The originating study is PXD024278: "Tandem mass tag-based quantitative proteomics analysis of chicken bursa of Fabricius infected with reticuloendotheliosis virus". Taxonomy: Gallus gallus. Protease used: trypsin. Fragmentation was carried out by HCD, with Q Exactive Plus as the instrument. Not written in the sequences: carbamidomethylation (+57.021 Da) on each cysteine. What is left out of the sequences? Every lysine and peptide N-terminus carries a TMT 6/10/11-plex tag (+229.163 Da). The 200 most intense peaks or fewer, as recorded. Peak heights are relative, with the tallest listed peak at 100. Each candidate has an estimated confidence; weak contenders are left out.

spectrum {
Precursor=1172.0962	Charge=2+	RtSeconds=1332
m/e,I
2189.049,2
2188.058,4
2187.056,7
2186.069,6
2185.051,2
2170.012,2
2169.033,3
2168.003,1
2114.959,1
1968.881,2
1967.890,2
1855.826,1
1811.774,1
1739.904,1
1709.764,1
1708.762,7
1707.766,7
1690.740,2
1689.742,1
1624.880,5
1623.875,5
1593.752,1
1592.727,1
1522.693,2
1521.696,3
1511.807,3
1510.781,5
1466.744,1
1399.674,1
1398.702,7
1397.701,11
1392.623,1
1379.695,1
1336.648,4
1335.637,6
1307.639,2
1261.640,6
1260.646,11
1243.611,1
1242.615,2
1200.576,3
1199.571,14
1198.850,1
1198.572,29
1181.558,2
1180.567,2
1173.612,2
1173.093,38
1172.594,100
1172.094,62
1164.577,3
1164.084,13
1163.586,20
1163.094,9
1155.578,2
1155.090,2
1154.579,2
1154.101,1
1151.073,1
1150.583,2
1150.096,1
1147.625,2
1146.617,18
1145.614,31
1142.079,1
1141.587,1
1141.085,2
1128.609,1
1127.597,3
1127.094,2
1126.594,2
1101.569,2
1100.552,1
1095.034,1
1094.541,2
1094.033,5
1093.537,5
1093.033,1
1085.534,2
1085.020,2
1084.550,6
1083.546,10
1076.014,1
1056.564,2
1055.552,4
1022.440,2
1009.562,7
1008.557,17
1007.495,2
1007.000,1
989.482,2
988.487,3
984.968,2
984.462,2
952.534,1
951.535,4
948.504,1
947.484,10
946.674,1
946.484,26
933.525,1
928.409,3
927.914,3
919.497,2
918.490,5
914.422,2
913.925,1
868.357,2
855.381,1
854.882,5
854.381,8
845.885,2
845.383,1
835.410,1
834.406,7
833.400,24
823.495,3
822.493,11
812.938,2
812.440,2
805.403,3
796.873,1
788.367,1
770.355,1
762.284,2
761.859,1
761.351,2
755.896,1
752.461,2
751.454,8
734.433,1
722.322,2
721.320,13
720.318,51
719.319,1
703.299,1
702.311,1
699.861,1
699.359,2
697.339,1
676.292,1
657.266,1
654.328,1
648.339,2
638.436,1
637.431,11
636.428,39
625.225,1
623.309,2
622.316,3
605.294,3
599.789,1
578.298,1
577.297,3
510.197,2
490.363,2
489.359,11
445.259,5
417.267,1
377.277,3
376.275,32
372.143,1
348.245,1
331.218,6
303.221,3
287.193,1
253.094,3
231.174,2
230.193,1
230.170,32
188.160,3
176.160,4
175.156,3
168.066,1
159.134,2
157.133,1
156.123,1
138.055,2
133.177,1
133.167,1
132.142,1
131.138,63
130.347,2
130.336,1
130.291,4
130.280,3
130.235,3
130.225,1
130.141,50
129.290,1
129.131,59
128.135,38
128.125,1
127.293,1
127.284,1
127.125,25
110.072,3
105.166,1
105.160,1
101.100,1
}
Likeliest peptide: TNCDLLHDHGEADFLK
Confidence: 0.99
Mods: only the fixed ones | Precursor mass error: +2.0 ppm | Residues the ladder does not order: none
Ions assigned: 110.072 is immonium H, 127.125 is reporter ion, 128.125 is reporter ion, 128.135 is reporter ion, 129.131 is reporter ion, 130.141 is reporter ion, 131.138 is reporter ion, 132.142 is reporter ion 13C, 230.170 is cleaved tag, 231.174 is cleaved tag 13C, 253.094 is internal HD, 303.221 is a1, 331.218 is b1, 376.275 is y1, 377.277 is y1 13C, 417.267 is a2, 445.259 is b2, 489.359 is y2, 490.363 is y2 13C, 577.297 is a3, 578.298 is a3 13C, 599.789 is b8++, 605.294 is b3, 622.316 is y9-NH3++, 636.428 is y3, 637.431 is y3 13C, 638.436 is y3 13C2, 699.359 is y10++, 699.861 is y10++ 13C, 702.311 is b4-H2O, 720.318 is b4, 721.320 is b4 13C, 722.322 is b4 13C2, 734.433 is y4-NH3, 751.454 is y4, 752.461 is y4 13C, 755.896 is y11++, 761.351 is b11++, 761.859 is b11++ 13C, 796.873 is b12++, 805.403 is a5, 812.440 is y12++, 812.938 is y12++ 13C, 822.493 is y5, 823.495 is y5 13C, 833.400 is b5, 834.406 is b5 13C, 835.410 is b5 13C2, 845.383 is b13-H2O++, 845.885 is b13-H2O++ 13C, 854.381 is b13++, 854.882 is b13++ 13C, 855.381 is b13++ 13C2, 918.490 is a6, 919.497 is a6 13C, 927.914 is b14++, 928.409 is b14++ 13C, 933.525 is y6-H2O, 946.484 is b6, 947.484 is b6 13C, 951.535 is y6, 952.534 is y6 13C, 984.462 is b15++, 984.968 is b15++ 13C, 1008.557 is y7, 1009.562 is y7 13C, 1055.552 is a7, 1056.564 is a7 13C, 1083.546 is b7, 1084.550 is b7 13C, 1127.597 is y8-H2O, 1128.609 is y8-H2O 13C, 1145.614 is y8, 1146.617 is y8 13C, 1147.625 is y8 13C2, 1163.094 is prec-H2O++, 1163.586 is prec-NH3++, 1164.084 is prec-NH3++ 13C, 1164.577 is prec-NH3++ 13C2, 1172.094 is prec++, 1172.594 is prec++ 13C, 1173.093 is prec++ 13C2, 1180.567 is b8-H2O, 1198.572 is b8, 1199.571 is b8 13C, 1200.576 is b8 13C2, 1260.646 is y9, 1261.640 is y9 13C, 1307.639 is a9, 1335.637 is b9, 1336.648 is b9 13C, 1379.695 is y10-H2O, 1397.701 is y10, 1398.702 is y10 13C, 1510.781 is y11, 1521.696 is b11, 1522.693 is b11 13C, 1592.727 is b12, 1623.875 is y12, 1624.880 is y12 13C, 1689.742 is b13-H2O, 1690.740 is b13-NH3, 1707.766 is b13, 1708.762 is b13 13C, 1709.764 is b13 13C2